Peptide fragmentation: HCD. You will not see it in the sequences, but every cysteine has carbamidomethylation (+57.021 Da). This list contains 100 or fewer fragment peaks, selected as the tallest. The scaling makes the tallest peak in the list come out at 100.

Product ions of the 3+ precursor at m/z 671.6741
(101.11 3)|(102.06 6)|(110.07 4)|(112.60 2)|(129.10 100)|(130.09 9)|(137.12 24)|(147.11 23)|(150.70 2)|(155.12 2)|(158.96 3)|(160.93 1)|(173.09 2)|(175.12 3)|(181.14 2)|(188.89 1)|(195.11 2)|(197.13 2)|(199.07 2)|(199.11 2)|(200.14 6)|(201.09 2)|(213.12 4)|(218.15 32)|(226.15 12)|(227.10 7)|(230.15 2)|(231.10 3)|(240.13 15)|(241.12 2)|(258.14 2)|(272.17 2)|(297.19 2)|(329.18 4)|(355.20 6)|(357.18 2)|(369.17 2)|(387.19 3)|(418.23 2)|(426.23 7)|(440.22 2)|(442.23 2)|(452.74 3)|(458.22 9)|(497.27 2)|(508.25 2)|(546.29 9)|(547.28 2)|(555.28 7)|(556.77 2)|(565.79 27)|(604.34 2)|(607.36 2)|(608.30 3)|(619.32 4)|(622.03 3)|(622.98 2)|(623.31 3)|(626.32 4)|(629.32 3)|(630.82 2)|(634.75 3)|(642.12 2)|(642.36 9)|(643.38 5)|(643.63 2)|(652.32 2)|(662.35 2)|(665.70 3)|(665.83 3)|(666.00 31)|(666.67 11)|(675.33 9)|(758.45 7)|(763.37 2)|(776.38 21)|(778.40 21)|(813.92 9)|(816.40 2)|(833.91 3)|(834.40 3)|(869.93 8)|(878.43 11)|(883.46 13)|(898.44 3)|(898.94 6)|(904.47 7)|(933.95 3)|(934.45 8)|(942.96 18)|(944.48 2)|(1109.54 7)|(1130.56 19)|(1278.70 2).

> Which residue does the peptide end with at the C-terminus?
Lysine (K)

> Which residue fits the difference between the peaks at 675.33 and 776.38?
The gap equals 101.05 and corresponds to threonine (T), which has a residue mass of 101.05.

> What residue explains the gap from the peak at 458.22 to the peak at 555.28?
The separation is 97.06, consistent with proline (P) at residue mass 97.05.

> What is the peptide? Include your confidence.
{"KEEAPKAEPEKTEGAAEAK": "firm"}

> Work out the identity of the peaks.
a1 101.11
immonium E 102.06
y1-H2O 129.10
y1-NH3 130.09
y1 147.11
internal-EA-CO 173.09
internal-EP-CO 199.11
y2-H2O 200.14
internal-EA 201.09
y2 218.15
internal-PK 226.15
internal-EP 227.10
a2 230.15
internal-TE 231.10
b2-H2O 240.13
b2-NH3 241.12
b2 258.14
internal-APK 297.19
y3-H2O 329.18
internal-PEK 355.20
b3-H2O 369.17
b3 387.19
y4 418.23
internal-EAPK 426.23
b4-H2O 440.22
b8²⁺ 442.23
y9²⁺ 452.74
b4 458.22
y10-H2O²⁺ 508.25
y6 546.29
b5 555.28
y11-H2O²⁺ 556.77
y11²⁺ 565.79
b11²⁺ 619.32
y13²⁺ 665.83
precursor-NH3³⁺ 666.00
y7 675.33
y8 776.38
y15²⁺ 778.40
y16²⁺ 813.92
b16²⁺ 833.91
y17-NH3²⁺ 869.93
y17²⁺ 878.43
b8 883.46
b17²⁺ 898.44
b17²⁺ 13C 898.94
y9 904.47
b18²⁺ 933.95
y18-NH3²⁺ 934.45
y18²⁺ 942.96
b10 1109.54
y11 1130.56

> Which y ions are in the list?
y1, y2, y4, y6, y7, y8, y9, y11, y13, y15, y16, y17 and y18.

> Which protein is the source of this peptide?
Brain acid soluble protein 1 (BASP1, P80723), residues 79 to 97.